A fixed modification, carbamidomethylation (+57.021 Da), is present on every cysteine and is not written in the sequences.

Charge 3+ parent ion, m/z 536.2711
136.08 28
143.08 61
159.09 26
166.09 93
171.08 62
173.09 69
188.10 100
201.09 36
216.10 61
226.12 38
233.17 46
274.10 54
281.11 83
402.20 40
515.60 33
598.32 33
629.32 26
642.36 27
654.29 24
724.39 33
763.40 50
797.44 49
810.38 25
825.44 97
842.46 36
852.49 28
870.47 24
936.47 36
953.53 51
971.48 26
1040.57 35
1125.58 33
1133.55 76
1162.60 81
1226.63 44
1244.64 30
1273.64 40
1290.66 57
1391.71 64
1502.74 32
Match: NTTQGRWPVKSADF
How sure: 0.90
PTMs: none; Molecular formula: C71H107N21O22; Monoisotopic mass: 1605.7900 Da; Precursor error: +0.9 ppm; Matched intensity: 41%; Bonds covered: 6 of 13; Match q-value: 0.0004
Assigned peaks: a2 at 188.10, y1 at 166.09, y2 at 281.11, y10 at 1162.60, y12 at 1391.71, b2 at 216.10, y11 at 1290.66, internal SAD at 274.10, y7 at 763.40, y11-NH3 at 1273.64, internal KSAD at 402.20, internal PVKSAD at 598.32, imm(W) at 159.09

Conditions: The biological source of the sample is Caenorhabditis elegans. Conditions of this sample: strain: syp-4::ha(ie29); gfp::cosa-1(meIs8); genotype: HA-tagged SYP-4, GFP-tagged COSA-1; material: meiotic nuclei from germline; time: young adult (48 hours after L1); medium: peptone-enriched nematode growth medium with E. coli OP50; treatment: bait: anti-HA antibody (SYP-4::HA); extract: anti-HA immunoprecipitation, in-gel digestion. The proteins underwent chymotrypsin digestion.